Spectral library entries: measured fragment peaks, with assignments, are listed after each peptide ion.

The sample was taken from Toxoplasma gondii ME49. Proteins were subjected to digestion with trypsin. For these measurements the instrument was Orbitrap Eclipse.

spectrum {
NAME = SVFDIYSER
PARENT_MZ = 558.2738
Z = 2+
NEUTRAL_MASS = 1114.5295
m/z (Th)	Int.	Ion
84.044	3	Imm-E-H2O
84.080	3
86.096	20	Imm-L/I
87.055	3
101.071	2
102.055	2	Imm-E
110.071	7
114.091	4
120.081	33	Imm-F
129.102	5
130.086	3
136.075	4	Imm-Y
147.113	5
159.113	85	a2
169.134	3
175.119	9	y1
181.524	2
184.108	2
185.129	2
186.087	3
187.108	28	b2
187.144	3
189.087	2
195.076	3
197.128	5
199.108	2
201.123	3	int(DI-CO)
212.103	5
215.139	3
229.117	3	int(DI)
235.108	6	int(FD-CO)
263.103	9	int(FD)
269.125	2
279.099	2
287.135	7	y2-NH3
295.141	3
299.172	2
313.152	3
322.177	3
334.175	3	b3
343.234	17
356.154	2
374.166	4	y3-NH3
376.185	3	int(FDI)
391.194	10	y3
394.207	2
412.220	2
445.206	3
449.204	5	b4
490.302	6
501.305	6
537.235	2	y4-NH3
540.296	2
541.298	7
554.257	40	y4
591.349	9
667.340	50	y5
690.417	21
715.443	4
782.366	45	y6
803.500	11
904.547	7
911.418	2	y7-H2O
929.432	100	y7
}
How sure: confident, 99%

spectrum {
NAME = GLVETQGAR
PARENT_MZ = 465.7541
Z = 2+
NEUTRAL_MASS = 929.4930
m/z (Th)	Int.	Ion
84.044	2	Imm-E-H2O
84.081	2
86.096	17	Imm-L/I
101.071	2	Imm-Q
102.055	2	Imm-E
110.071	5
112.087	1	Imm-R-NH3
129.102	3
143.118	57	a2
155.081	2
158.092	2	y1-NH3
159.076	2
159.091	5
171.113	30	b2
173.092	1
175.119	9	y1
185.165	6	int(LV-CO)
186.124	2
187.071	2
201.123	12	int(VE-CO)
213.087	2
213.159	2	int(LV)
225.160	6
229.118	14	int(VE)
230.114	2	int(TQ)
246.156	2	y2
266.646	1	y5(2+)
270.181	9	b3
286.150	4	y3-NH3
303.178	16	y3
313.157	2
321.176	1
323.135	2
330.168	1	int(VET)
337.199	2
341.144	2
371.697	6	y7-H2O(2+)
398.167	2
414.209	4	y4-NH3
431.236	13	y4
433.197	2
457.258	1
488.259	2
498.235	1
505.297	2
514.272	2	y5-H2O
515.256	3	y5-NH3
532.284	66	y5
545.304	3
548.276	2
576.336	2
617.300	1
625.302	1
643.316	17	y6-H2O
644.301	3	y6-NH3
661.326	100	y6
673.367	2
717.352	2
718.354	6
730.406	1
742.383	6	y7-H2O
743.367	2	y7-NH3
760.394	64	y7
817.418	2
}
How sure: confident, 99%